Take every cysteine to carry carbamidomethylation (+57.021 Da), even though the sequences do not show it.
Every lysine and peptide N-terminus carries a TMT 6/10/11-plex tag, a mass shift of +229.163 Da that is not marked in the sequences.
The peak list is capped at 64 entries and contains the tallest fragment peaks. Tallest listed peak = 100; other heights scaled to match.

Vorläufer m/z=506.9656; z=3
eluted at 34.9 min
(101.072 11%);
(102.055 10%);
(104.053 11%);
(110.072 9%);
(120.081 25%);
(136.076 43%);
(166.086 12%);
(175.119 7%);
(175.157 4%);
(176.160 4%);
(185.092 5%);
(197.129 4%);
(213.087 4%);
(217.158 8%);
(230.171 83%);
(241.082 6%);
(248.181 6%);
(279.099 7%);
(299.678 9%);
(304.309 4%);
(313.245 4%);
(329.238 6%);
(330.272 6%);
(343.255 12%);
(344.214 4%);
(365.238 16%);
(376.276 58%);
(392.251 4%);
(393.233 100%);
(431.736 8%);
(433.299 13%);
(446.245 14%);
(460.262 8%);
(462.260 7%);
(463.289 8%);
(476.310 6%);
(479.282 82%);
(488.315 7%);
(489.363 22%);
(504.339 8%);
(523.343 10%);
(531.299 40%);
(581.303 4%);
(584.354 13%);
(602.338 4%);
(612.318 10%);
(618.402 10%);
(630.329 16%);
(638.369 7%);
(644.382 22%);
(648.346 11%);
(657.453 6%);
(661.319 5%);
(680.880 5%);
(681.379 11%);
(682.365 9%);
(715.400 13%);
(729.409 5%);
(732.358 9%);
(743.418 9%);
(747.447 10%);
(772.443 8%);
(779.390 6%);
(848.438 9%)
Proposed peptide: TEALQEELK
Confidence: 99%
Mods: only the fixed ones
Share of listed intensity explained: 31%
Bond coverage: 7 of 8
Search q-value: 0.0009
From protein: MTCL family member 3 (Mtcl3, A0ABK0L8H3)
Residues: 695-703
What each peak is:
(101.072 11%) immonium Q;
(102.055 10%) immonium E;
(104.053 11%) ?;
(110.072 9%) ?;
(120.081 25%) ?;
(136.076 43%) ?;
(166.086 12%) ?;
(175.119 7%) ?;
(175.157 4%) ?;
(176.160 4%) ?;
(185.092 5%) ?;
(197.129 4%) ?;
(213.087 4%) ?;
(217.158 8%) ?;
(230.171 83%) whole tag;
(241.082 6%) ?;
(248.181 6%) ?;
(279.099 7%) ?;
(299.678 9%) ?;
(304.309 4%) ?;
(313.245 4%) ?;
(329.238 6%) ?;
(330.272 6%) ?;
(343.255 12%) ?;
(344.214 4%) ?;
(365.238 16%) ?;
(376.276 58%) y1;
(392.251 4%) ?;
(393.233 100%) ?;
(431.736 8%) ?;
(433.299 13%) ?;
(446.245 14%) ?;
(460.262 8%) b2;
(462.260 7%) ?;
(463.289 8%) ?;
(476.310 6%) ?;
(479.282 82%) ?;
(488.315 7%) ?;
(489.363 22%) y2;
(504.339 8%) ?;
(523.343 10%) ?;
(531.299 40%) b3;
(581.303 4%) ?;
(584.354 13%) ?;
(602.338 4%) ?;
(612.318 10%) ?;
(618.402 10%) y3;
(630.329 16%) ?;
(638.369 7%) ?;
(644.382 22%) b4;
(648.346 11%) ?;
(657.453 6%) ?;
(661.319 5%) ?;
(680.880 5%) ?;
(681.379 11%) ?;
(682.365 9%) ?;
(715.400 13%) ?;
(729.409 5%) ?;
(732.358 9%) ?;
(743.418 9%) ?;
(747.447 10%) y4;
(772.443 8%) b5;
(779.390 6%) ?;
(848.438 9%) ?

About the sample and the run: The sample comes from Rattus norvegicus. Conditions of this sample: material: adenohypophysis; multiplexed conditions: negative control and GnRH (gonadorelin) treated. For digestion, trypsin was used. Instrument and fragmentation method: Q Exactive HF, HCD.